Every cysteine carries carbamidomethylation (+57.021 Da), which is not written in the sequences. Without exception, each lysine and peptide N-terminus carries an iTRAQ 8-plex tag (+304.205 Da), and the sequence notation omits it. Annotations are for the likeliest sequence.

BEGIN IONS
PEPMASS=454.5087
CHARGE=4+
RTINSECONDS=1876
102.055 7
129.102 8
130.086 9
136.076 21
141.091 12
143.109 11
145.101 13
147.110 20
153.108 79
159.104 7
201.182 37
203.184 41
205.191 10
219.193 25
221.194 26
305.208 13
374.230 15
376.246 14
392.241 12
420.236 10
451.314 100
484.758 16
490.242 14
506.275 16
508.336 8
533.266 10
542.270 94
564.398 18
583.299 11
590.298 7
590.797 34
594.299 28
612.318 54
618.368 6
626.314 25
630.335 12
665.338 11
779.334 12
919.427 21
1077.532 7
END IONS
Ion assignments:
y1 451.314
y2 564.398
b1 392.241
b3 594.299
b4 665.338
b6^2 484.758
b7^2 542.270
b8^2 590.797
b9^2 626.314
b7-H2O^2 533.266
Best hit: SSDAFRDPAIK
Confidence: firm, 99%
Mods: only the fixed ones; Elemental formula: C66[13C]14H131N21[15N]2O24; Mass error: -5.0 ppm; Matched intensity: 39%; Cleavages seen: 8 of 10; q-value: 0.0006; Protein: Collagen type XII alpha 1 chain (COL12A1, A0A452F8J7); Order not shown by the fragments: S2-D3, F5-R6

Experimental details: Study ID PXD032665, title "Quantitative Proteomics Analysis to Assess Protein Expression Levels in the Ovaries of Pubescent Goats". Source organism: Capra hircus. Conditions of this sample: strain: Anhui white goat; material: ovary; itraq mix: prepubertal and pubertal ovaries. Proteolysis: trypsin. Which instrument? Q Exactive HF.